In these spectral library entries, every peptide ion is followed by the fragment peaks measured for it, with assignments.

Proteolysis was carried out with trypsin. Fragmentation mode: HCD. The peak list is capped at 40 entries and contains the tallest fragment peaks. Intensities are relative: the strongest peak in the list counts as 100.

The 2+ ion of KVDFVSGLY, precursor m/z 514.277
72.0811	16	imm. V
74.0604	2	?
84.0810	37	imm. K-NH3
86.0966	100	imm. L/I
110.0712	5	?
119.0488	3	?
120.0805	18	imm. F
123.0437	3	?
129.1019	13	?
136.0752	53	imm. Y
141.1017	3	?
143.1175	9	internal GL-CO
147.0436	2	?
147.1122	3	?
159.0911	3	?
159.1120	3	?
165.0541	43	?
171.1123	3	internal GL
182.0805	76	y1
183.1484	3	?
185.1641	5	?
200.1750	4	a2
205.0963	5	?
213.1591	3	?
258.1427	4	internal SGL
263.1018	3	internal DF
295.1642	5	y2
302.1485	84	?
329.6804	3	b6-H2O²⁺
343.1963	3	b3
362.1687	4	internal VDF
490.2649	4	b4
561.3377	3	a5
589.3316	3	b5
646.3725	2	?
705.3911	3	a7
715.3711	3	b7-H2O
733.3845	12	b7
818.4745	5	a8
846.4695	6	b8
Confidence: 99%